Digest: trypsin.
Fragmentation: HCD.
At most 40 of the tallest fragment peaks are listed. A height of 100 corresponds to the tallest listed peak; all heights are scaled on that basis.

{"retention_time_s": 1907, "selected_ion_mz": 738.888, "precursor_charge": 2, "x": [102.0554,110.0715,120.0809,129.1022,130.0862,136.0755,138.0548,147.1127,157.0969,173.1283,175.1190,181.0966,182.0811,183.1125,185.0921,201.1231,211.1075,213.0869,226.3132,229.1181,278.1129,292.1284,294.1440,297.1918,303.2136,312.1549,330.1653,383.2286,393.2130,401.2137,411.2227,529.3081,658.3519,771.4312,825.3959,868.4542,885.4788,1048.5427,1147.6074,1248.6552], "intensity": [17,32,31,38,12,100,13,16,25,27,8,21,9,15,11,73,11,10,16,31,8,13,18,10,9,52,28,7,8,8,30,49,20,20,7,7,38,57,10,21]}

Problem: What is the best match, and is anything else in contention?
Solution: EVTVYNLEPERK, 99%

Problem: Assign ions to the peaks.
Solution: 102.0554 is a1, 129.1022 is y1-H2O, 130.0862 is y1-NH3, 136.0755 is imm. Y, 147.1127 is y1, 201.1231 is a2, 211.1075 is b2-H2O, 229.1181 is b2, 278.1129 is YN internal, 303.2136 is y2, 312.1549 is b3-H2O, 330.1653 is b3, 411.2227 is b4-H2O, 529.3081 is y4, 658.3519 is y5, 771.4312 is y6, 868.4542 is y7-NH3, 885.4788 is y7, 1048.5427 is y8, 1147.6074 is y9, 1248.6552 is y10

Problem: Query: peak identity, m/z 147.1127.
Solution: The ion observed at m/z 147.1127 is y1. It represents the last residue (K), charge 1+.

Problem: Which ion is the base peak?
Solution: It is imm. Y at m/z 136.0755: the immonium ion of tyrosine.

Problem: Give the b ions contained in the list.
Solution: b2 and b3.

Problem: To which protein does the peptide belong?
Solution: Tenascin-X (TNXB, P22105), residues 1526 to 1537.